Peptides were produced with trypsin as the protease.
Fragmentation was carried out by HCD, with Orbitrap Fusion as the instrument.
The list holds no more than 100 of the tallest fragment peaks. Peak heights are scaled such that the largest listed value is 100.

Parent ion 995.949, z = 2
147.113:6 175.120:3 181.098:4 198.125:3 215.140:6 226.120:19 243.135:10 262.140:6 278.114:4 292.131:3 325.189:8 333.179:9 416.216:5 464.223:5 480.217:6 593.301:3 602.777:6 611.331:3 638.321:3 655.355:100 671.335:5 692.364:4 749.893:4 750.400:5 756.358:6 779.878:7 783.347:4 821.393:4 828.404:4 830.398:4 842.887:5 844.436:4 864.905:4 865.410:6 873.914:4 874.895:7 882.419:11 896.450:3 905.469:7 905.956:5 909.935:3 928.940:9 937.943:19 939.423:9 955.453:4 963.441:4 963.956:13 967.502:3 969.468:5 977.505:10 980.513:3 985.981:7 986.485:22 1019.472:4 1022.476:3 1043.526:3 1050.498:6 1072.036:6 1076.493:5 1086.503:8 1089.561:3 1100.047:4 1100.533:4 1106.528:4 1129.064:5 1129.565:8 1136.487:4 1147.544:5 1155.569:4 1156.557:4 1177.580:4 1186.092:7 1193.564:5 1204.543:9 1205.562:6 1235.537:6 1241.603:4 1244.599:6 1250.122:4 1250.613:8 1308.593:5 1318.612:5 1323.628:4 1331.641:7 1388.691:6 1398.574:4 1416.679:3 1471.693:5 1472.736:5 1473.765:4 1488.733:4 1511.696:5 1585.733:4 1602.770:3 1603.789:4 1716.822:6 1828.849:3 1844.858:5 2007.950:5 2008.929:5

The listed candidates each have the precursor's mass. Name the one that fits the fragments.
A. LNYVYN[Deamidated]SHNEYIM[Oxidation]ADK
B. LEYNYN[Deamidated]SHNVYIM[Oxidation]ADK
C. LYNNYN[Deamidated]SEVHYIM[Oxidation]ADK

B. Matched b and y ions per candidate: 10 for A, 16 for B and 9 for C.

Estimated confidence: 95%
Marked peaks: y(1) = 147.113, y(2) = 262.140, y(3) = 333.179, y(4) = 480.217, y(5) = 593.301, y(6) = 756.358, y(8) = 969.468, y(9) = 1106.528, y(10) = 1193.564, y(11) = 1308.593, y(14)++ = 874.895, b(2) = 243.135, b(9) = 1136.487, b(10) = 1235.537, b(11) = 1398.574, b(12) = 1511.696, y(4)-CH4SO = 416.216, y(6)-CH4SO = 692.364, y(10)-CH4SO = 1129.565, y(11)-CH4SO = 1244.599, y(14)-CH4SO++ = 842.887, a(2) = 215.140, precursor-CH4SO++ = 963.956